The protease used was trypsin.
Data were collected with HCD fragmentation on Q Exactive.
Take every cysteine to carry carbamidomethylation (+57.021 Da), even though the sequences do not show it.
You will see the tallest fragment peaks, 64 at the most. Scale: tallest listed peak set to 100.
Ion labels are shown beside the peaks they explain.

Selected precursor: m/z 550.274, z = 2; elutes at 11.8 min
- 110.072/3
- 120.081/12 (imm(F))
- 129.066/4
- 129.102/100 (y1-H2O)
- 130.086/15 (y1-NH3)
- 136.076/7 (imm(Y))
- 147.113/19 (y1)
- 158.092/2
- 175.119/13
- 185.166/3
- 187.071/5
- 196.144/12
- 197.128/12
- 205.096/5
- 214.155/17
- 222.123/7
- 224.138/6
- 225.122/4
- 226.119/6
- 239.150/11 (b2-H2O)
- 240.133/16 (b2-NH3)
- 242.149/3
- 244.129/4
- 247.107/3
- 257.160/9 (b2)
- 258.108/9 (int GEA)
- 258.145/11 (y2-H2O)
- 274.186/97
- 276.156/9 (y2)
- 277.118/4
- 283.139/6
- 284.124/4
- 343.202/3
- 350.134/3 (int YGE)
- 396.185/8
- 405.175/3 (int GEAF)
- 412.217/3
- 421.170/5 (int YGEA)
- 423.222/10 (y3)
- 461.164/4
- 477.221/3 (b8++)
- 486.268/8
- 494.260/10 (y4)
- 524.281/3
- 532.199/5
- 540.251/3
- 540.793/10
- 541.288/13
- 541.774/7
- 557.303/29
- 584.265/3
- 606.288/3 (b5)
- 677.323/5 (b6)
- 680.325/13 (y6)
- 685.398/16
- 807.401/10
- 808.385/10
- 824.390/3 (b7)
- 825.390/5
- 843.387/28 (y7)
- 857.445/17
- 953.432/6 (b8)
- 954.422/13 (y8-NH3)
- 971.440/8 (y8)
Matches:
* KQYGEAFEK	confident
PTMs: none
Share of listed intensity explained: 47%
Cleavages seen: 7 of 8
Observed mass: 1098.533 Da
Residues whose order the peaks leave open: G4-E5